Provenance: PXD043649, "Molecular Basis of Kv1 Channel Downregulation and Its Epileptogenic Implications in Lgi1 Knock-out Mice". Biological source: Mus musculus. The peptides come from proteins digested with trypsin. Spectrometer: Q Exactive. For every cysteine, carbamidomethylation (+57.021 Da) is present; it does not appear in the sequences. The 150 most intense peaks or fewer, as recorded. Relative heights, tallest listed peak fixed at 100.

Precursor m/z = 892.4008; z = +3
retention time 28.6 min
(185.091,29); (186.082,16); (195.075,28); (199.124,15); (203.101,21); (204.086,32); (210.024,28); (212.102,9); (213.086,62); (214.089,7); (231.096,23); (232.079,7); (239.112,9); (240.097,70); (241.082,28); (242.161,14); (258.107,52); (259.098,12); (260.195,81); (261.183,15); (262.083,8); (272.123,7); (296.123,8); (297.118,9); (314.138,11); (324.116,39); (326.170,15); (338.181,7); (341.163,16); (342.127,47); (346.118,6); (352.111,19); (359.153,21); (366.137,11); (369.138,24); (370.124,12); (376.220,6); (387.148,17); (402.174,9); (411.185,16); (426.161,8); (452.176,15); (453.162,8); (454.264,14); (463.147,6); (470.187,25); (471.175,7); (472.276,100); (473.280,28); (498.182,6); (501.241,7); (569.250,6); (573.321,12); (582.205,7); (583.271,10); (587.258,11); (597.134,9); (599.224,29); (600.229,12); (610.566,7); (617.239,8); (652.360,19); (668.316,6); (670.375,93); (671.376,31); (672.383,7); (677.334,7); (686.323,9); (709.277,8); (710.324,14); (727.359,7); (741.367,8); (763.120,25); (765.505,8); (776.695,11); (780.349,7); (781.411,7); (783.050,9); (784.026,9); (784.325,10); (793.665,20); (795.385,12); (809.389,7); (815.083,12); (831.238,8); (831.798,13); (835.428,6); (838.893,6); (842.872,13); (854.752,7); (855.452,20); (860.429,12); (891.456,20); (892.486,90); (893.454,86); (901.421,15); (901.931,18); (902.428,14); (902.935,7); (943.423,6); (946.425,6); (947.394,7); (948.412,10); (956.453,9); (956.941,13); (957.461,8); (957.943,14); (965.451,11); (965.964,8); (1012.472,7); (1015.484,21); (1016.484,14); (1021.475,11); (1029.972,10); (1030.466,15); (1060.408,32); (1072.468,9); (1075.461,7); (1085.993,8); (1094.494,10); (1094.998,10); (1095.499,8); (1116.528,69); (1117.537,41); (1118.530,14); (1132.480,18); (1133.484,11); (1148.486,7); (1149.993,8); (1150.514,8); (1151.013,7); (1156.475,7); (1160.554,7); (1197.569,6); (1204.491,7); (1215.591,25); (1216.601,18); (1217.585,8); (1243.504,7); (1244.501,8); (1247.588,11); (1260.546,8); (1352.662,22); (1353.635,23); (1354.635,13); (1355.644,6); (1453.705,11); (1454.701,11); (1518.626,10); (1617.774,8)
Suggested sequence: ETEQEEQGQYTHVTCGQPTPDLK
Est. probability: 0.99
Next best: none
Chemical formula: C111H171N31O44S
Monoisotopic mass: 2674.1817 Da
Precursor error: -0.4 ppm
Share of listed intensity explained: 51%
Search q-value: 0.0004
From protein: Potassium voltage-gated channel subfamily A member 6 (Kcna6, Q61923)
Location: 468-490
Neutral mass: 2674.181 Da
Peak identities: 203.101 = a2 | 213.086 = b2-H2O | 214.089 = b2-H2O isotope | 231.096 = b2 | 239.112 = int TH | 240.097 = int EQ-H2O | 258.107 = int EQ | 260.195 = y2 | 262.083 = int TC | 326.170 = int PDL | 338.181 = int THV | 342.127 = b3-H2O | 346.118 = int CGQ | 359.153 = int TEQ | 369.138 = int EQE-H2O | 387.148 = int EQE | 402.174 = int YTH | 411.185 = int PTPD | 454.264 = y4-H2O | 470.187 = b4-H2O | 471.175 = b4-NH3 | 472.276 = y4 | 473.280 = y4 isotope | 501.241 = int YTHV | 573.321 = y5 | 599.224 = b5-H2O | 600.229 = b5-H2O isotope | 617.239 = b5 | 652.360 = y6-H2O | 668.316 = y12-NH3^2 | 670.375 = y6 | 671.376 = y6 isotope | 672.383 = y6 2nd isotope | 727.359 = y13^2 | 781.411 = y7-NH3 | 855.452 = y8 | 901.421 = y16^2 | 956.453 = y17-H2O^2 | 956.941 = y17-NH3^2 | 965.451 = y17^2 | 1015.484 = y9 | 1016.484 = y9 isotope | 1021.475 = y18-NH3^2 | 1029.972 = y18^2 | 1030.466 = y18^2 isotope | 1085.993 = y19-NH3^2 | 1094.494 = y19^2 | 1094.998 = y19^2 isotope | 1095.499 = y19^2 2nd isotope | 1116.528 = y10 | 1117.537 = y10 isotope | 1197.569 = y11-H2O | 1215.591 = y11 | 1216.601 = y11 isotope | 1352.662 = y12 | 1453.705 = y13 | 1454.701 = y13 isotope